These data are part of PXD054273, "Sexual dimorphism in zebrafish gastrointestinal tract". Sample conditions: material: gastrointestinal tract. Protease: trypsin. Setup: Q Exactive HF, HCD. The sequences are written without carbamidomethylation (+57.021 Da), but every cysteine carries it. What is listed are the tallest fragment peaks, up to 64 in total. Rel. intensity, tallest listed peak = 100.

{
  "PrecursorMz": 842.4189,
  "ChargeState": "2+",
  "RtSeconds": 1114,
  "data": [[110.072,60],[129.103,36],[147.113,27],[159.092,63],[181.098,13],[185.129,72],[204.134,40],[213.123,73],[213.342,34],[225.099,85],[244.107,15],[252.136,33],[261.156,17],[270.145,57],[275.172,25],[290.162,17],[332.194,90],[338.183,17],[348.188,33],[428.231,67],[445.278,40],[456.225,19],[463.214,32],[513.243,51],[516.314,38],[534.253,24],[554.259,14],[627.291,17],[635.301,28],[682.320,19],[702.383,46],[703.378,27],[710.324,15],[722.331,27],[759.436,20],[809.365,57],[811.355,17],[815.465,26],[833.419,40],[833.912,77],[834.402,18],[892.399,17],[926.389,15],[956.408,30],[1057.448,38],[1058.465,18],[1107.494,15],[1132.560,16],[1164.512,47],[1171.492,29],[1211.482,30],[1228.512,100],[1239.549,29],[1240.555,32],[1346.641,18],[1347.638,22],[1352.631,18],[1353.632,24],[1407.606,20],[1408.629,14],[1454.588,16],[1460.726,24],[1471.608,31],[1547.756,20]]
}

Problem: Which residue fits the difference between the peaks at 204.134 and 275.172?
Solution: The step is 71.038; alanine (A) has residue mass 71.037 and matches it.

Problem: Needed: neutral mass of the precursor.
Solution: Mass (neutral) 1682.823 Da, computed as (m/z − 1.00728) × 2.

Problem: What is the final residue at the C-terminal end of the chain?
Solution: It is lysine (K).

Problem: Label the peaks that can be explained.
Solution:
  147.113 y1
  204.134 y2
  275.172 y3
  332.194 y4
  445.278 y5
  516.314 y6
  759.436 y9
  1346.641 y14
  225.099 b2
  338.183 b3
  682.320 b6
  811.355 b7
  1239.549 b12
  1352.631 b13
  129.103 y1-H2O
  833.419 p-H2O++
  833.912 p-NH3++
  110.072 imm. H
  1240.555 b12 M+1
  1347.638 y14 M+1
  1353.632 b13 M+1

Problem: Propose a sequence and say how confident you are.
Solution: HSLSQEENGSVAIGAGK (prob. 0.99)

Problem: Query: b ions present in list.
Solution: b2, b3, b6, b7, b12 and b13.

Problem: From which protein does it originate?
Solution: pancreatic elastase II (ela2l, Q7SZ51), residues 88 to 104.

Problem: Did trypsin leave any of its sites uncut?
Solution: No.